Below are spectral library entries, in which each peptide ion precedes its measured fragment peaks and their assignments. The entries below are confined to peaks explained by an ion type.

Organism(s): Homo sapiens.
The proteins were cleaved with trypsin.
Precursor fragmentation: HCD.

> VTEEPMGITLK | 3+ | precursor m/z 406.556
129.103 / 217 [y1-H2O+]
130.087 / 152 [y1-NH3+]
143.119 / 184 [int(GI-CO)]
147.114 / 308 [y1+]
171.114 / 77 [int(GI)]
173.129 / 81 [a2+]
183.114 / 105 [b2-H2O+]
187.145 / 141 [int(IT-CO)]
197.130 / 29 [int(IT-H2O)]
201.124 / 135 [b2+]
203.104 / 142 [int(TE-CO)]
213.088 / 34 [int(TE-H2O)]
215.140 / 71 [int(IT)]
227.104 / 99 [int(EP)]
231.099 / 211 [int(TE)]
241.083 / 81 [int(EE-H2O)]
242.187 / 37 [y2-H2O+]
254.152 / 162 [int(GIT-H2O)]
259.093 / 73 [int(EE)]
260.198 / 202 [y2+]
272.161 / 241 [int(GIT)]
312.157 / 155 [b3-H2O+]
330.168 / 65 [b3+]
338.136 / 141 [int(EEP-H2O)]
342.133 / 27 [int(TEE-H2O)]
356.147 / 304 [int(EEP)]
360.140 / 155 [int(TEE)]
361.247 / 390 [y3+]
380.228 / 80 [y7++]
431.215 / 34 [a4+]
457.194 / 88 [int(TEEP)]
459.212 / 240 [b4+]
474.332 / 99 [y4+]
531.354 / 999 [y5+]
538.254 / 35 [b5-H2O+]
556.263 / 167 [b5+]
662.396 / 161 [y6+]
759.446 / 155 [y7+]
870.480 / 30 [y8-H2O+]
Confidence: confident, 99%

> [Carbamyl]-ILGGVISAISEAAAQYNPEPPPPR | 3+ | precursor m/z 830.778
101.071 / 193 [imm(Q)]
102.055 / 172 [imm(E)]
115.087 / 110 [int(AA-CO)]
129.102 / 999 [a1+]
136.076 / 863 [imm(Y)]
143.082 / 135 [int(AA)]
157.097 / 681 [b1+]
171.113 / 102 [int(LG)]
173.129 / 103 [int(IS-CO)]
175.119 / 386 [y1+]
185.165 / 148 [int(VI-CO)]
201.124 / 222 [int(IS)]
213.159 / 101 [int(VI)]
214.119 / 101 [int(GGV)]
228.134 / 215 [int(LGG)]
270.181 / 286 [b2+]
282.168 / 252 [y5++]
299.208 / 178 [a3+]
327.202 / 401 [b3+]
369.225 / 125 [y3+]
384.223 / 593 [b4+]
466.279 / 191 [y4+]
483.292 / 343 [b5+]
563.330 / 970 [y5+]
596.377 / 112 [b6+]
789.423 / 454 [y7+]
903.477 / 214 [y8+]
904.458 / 126 [y17++]
1066.531 / 268 [y9+]
1194.589 / 118 [y10+]
1265.615 / 168 [y11+]
1336.649 / 130 [y12+]
Confidence: probable, 90%

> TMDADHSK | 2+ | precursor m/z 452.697
104.054 / 151 [imm(M)]
110.072 / 444 [imm(H)]
129.103 / 776 [y1-H2O+]
130.087 / 224 [y1-NH3+]
147.113 / 318 [y1+]
205.101 / 999 [a2+]
215.085 / 61 [b2-H2O+]
216.135 / 95 [y2-H2O+]
225.099 / 93 [int(HS)]
233.096 / 166 [b2+]
234.145 / 166 [y2+]
247.075 / 41 [int(MD)]
253.094 / 51 [int(DH)]
348.125 / 60 [b3+]
353.191 / 70 [y3-H2O+]
371.204 / 173 [y3+]
402.170 / 78 [y7++]
411.164 / 103 [int(ADHS)]
439.159 / 165 [int(DADH)]
486.233 / 81 [y4+]
557.268 / 168 [y5+]
654.285 / 170 [y6-H2O+]
672.296 / 961 [y6+]
803.337 / 158 [y7+]
Confidence: confident, 99%